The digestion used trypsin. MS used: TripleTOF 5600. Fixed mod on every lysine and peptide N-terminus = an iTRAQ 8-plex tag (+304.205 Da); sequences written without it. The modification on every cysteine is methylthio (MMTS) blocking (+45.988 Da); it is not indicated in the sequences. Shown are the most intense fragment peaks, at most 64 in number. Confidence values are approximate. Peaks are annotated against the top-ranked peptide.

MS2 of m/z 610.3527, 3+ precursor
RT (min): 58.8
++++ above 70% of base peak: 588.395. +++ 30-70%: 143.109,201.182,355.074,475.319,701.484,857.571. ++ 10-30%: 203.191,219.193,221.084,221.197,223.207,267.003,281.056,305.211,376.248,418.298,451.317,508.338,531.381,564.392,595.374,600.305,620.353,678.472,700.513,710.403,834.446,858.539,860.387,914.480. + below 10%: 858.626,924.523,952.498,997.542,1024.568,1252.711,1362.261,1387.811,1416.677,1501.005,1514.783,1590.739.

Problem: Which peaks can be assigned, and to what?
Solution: y1 +K 451.317, y2 +G 508.338, y3 +S 595.374, y4 +D 710.403, b1 +A 376.248, b2 +V 475.319, b3 +L 588.395, b4 +L 701.484, b6 +VG 857.571, whole tag 305.211

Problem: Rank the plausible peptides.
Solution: AVLLVGLCDSGK
Chance of being right: 0.99

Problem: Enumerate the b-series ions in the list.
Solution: b1, b2, b3, b4 and b6.

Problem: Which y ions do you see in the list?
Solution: y1, y2, y3 and y4.

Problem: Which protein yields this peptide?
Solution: Signal recognition particle receptor subunit beta (SRPRB, Q9Y5M8), residues 66 to 77.

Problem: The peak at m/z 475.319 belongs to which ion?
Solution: You are looking at b2 at m/z 475.319, which corresponds to the first 2 residues (AV), charge 1+.